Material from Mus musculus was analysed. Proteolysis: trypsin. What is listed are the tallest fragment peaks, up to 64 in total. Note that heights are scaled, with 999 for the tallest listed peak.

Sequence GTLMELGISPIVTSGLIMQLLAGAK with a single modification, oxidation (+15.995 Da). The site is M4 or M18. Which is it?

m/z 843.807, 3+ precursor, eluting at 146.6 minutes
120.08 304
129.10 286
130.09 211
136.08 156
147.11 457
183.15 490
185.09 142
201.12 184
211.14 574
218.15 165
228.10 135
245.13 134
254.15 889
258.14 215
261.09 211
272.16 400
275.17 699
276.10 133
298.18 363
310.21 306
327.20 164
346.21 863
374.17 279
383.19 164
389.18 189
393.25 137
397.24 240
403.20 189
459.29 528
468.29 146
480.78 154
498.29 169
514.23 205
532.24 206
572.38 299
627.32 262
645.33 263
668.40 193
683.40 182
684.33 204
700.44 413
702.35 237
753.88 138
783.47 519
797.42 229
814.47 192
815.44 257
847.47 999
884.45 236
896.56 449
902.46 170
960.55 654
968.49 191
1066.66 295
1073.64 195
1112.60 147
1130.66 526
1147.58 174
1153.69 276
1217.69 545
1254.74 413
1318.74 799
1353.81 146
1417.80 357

Site = M18; peptide = GTLMELGISPIVTSGLIM(+15.99)QLLAGAK. Ion(s) y(8) at 847.47, y(9) at 960.55 and y(13) at 1318.74: match for M18, no match for M4.

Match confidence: confident
Assigned peaks:
* 129.10 = y(1)-H2O
* 130.09 = y(1)-NH3
* 147.11 = y(1)
* 183.15 = int(PI-CO)
* 185.09 = int(SP)
* 201.12 = y(2)-NH3
* 211.14 = int(PI)
* 218.15 = y(2)
* 245.13 = int(LM)
* 254.15 = b(3)-H2O
* 258.14 = y(3)-NH3
* 261.09 = int(ME)
* 272.16 = b(3)
* 275.17 = y(3)
* 276.10 = int(M(+15.99)Q)
* 298.18 = int(ISP)
* 310.21 = int(PIV)
* 346.21 = y(4)
* 374.17 = int(LME)
* 389.18 = int(IM(+15.99)Q)
* 397.24 = int(SPIV)
* 403.20 = b(4)
* 459.29 = y(5)
* 480.78 = y(9)^2
* 514.23 = b(5)-H2O
* 532.24 = b(5)
* 572.38 = y(6)
* 627.32 = b(6)-H2O
* 645.33 = b(6)
* 683.40 = y(7)-NH3
* 700.44 = y(7)
* 702.35 = b(7)
* 783.47 = y(8)-CH4SO
* 797.42 = b(8)-H2O
* 814.47 = y(16)^2
* 815.44 = b(8)
* 847.47 = y(8)
* 884.45 = b(9)-H2O
* 896.56 = y(9)-CH4SO
* 902.46 = b(9)
* 960.55 = y(9)
* 1066.66 = y(11)-CH4SO
* 1073.64 = y(10)
* 1112.60 = b(11)
* 1130.66 = y(11)
* 1153.69 = y(12)-CH4SO
* 1217.69 = y(12)
* 1254.74 = y(13)-CH4SO
* 1318.74 = y(13)
* 1353.81 = y(14)-CH4SO
* 1417.80 = y(14)